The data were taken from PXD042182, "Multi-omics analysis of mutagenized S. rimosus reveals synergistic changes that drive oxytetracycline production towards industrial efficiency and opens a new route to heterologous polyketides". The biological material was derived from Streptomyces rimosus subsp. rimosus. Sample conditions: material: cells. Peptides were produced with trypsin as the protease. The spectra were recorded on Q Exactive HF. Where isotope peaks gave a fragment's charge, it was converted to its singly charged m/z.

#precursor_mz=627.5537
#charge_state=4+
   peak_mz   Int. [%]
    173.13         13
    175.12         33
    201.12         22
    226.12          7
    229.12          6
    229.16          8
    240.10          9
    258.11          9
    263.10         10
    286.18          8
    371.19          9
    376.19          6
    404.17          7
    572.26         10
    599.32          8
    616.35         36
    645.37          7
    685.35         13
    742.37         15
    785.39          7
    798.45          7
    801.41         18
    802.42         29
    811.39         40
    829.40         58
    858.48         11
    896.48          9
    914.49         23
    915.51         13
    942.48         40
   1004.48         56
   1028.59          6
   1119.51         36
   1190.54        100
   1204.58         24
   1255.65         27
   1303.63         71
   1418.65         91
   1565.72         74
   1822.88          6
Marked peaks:
| m/z | ion |
|---|---|
| 175.12 | y1 +R |
| 616.35 | y5 |
| 802.42 | y7 +AD |
| 1004.48 | y9 +SD |
| 1119.51 | y10 +D |
| 1190.54 | y11 +A |
| 1303.63 | y12 +I |
| 1418.65 | y13 +D |
| 1565.72 | y14 +F |
| 404.17 | b3 +SC(cam)R |
| 572.26 | b5 +PA |
| 685.35 | b6 +L |
| 742.37 | b7 +G |
| 829.40 | b8 +S |
| 942.48 | b9 +L |
| 1204.58 | b11 +FD |
| 599.32 | y5-NH3 |
| 785.39 | y7-NH3 |
| 811.39 | b8-H2O |
| 801.41 | a8 |
| 914.49 | a9 |
| 173.13 | SL-CO internal |
| 201.12 | SL internal |
| 229.12 | DI internal |
| 263.10 | FD internal |
| 376.19 | LFD internal |
Potential peptides: {"SC(cam)RPALGSLFDIADSDADGRLDR": 0.99}
PTMs: carbamidomethylation on C2
Formula: C103H167N33O38S
Error: -0.5 ppm
Bond coverage: 14 of 22
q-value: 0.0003
Protein's organism: Streptomyces rimosus
Observed mass: 2506.186 Da
Stretches of unproven order: S1-R3, P4-A5, S15-D16, A17-D18, G19-D22